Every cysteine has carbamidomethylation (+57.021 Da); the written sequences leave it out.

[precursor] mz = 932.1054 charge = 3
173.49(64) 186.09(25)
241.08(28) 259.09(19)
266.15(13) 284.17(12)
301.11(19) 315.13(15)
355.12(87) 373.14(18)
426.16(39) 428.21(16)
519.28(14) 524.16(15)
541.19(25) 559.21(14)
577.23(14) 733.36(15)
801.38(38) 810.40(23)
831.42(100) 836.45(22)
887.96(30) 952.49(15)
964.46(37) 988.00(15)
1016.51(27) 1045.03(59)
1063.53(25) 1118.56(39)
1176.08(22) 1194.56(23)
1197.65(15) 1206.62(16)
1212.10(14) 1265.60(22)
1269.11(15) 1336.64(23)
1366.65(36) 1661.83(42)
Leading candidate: EENADFGGAELPVVCGNAQGFLDKEK
Confidence: high, 99%
PTMs: only the fixed ones; Theoretical neutral mass: 2793.2916 Da; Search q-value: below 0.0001; Protein match: Nuclear autoantigen Sp-100 (Sp100, O35892); Position in protein: 378-403; Species: Mus musculus; Neutral mass: 2793.294 Da; Order not shown by the fragments: P12-V13, G16-Q19, G20-L22, D23-K26
Fragment assignments: 831.42 y(15)²⁺ | 355.12 b(3)-H2O | 1045.03 y(20)²⁺ | 1661.83 y(15) | 426.16 b(4)-H2O | 1118.56 y(21)²⁺ | 1366.65 y(12) | 887.96 y(16)²⁺ | 241.08 b(2)-H2O | 1016.51 y(19)²⁺ | 541.19 b(5)-H2O | 186.09 NA internal | 1176.08 y(22)²⁺ | 836.45 y(7) | 301.11 NAD internal | 259.09 b(2) | 373.14 b(3) | 1206.62 y(11) | 733.36 y(13)²⁺ | 315.13 ENA internal | 988.00 y(18)²⁺ | 952.49 y(17)²⁺ | 519.28 y(4) | 559.21 b(5)

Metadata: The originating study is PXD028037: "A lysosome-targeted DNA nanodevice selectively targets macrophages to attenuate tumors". The sample was taken from Mus musculus. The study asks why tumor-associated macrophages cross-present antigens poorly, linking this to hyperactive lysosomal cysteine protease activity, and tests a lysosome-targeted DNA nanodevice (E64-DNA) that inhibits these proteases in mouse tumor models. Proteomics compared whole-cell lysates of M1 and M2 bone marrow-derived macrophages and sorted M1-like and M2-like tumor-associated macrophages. Peptides were produced with trypsin as the protease. MS instrument: Orbitrap Fusion Lumos | fragmentation: HCD.